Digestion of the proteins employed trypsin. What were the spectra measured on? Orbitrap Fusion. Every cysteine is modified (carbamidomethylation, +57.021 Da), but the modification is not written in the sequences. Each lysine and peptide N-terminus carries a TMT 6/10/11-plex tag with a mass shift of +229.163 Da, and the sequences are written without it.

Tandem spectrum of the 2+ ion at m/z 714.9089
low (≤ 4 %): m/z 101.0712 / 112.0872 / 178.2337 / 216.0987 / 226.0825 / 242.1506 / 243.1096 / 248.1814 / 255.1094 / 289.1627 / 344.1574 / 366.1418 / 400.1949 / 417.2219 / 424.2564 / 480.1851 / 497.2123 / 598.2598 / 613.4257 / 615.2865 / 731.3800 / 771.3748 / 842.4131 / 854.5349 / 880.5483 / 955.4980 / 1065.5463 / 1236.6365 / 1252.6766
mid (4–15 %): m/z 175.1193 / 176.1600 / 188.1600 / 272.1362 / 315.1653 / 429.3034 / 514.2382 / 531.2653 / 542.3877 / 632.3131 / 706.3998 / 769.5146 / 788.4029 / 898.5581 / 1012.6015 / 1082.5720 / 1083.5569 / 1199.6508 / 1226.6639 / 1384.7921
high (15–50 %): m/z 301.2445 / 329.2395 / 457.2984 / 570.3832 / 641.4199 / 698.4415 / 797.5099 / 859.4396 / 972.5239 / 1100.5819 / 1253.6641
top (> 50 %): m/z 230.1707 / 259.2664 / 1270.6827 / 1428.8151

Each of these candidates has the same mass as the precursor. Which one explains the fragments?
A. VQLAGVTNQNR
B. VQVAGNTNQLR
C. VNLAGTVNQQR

A = VQLAGVTNQNR. How many b and y ions match? 18 for A, 5 for B and 3 for C.

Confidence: 99%
What each peak is: 175.1193 (y1) | 289.1627 (y2) | 417.2219 (y3) | 531.2653 (y4) | 632.3131 (y5) | 731.3800 (y6) | 788.4029 (y7) | 859.4396 (y8) | 972.5239 (y9) | 1100.5819 (y10) | 329.2395 (b1) | 457.2984 (b2) | 570.3832 (b3) | 641.4199 (b4) | 698.4415 (b5) | 797.5099 (b6) | 898.5581 (b7) | 1012.6015 (b8) | 272.1362 (y2-NH3) | 400.1949 (y3-NH3) | 514.2382 (y4-NH3) | 615.2865 (y5-NH3) | 771.3748 (y7-NH3) | 842.4131 (y8-NH3) | 955.4980 (y9-NH3) | 1082.5720 (y10-H2O) | 1083.5569 (y10-NH3) | 880.5483 (b7-H2O) | 301.2445 (a1) | 429.3034 (a2) | 542.3877 (a3) | 613.4257 (a4) | 769.5146 (a6) | 706.3998 (precursor-NH3(2+)) | 1428.8151 (precursor) | 216.0987 (int TN) | 242.1506 (int QL) | 243.1096 (int NQ) | 315.1653 (int VTN) | 344.1574 (int TNQ) | 101.0712 (immonium Q) | 112.0872 (immonium R-NH3) | 230.1707 (intact tag)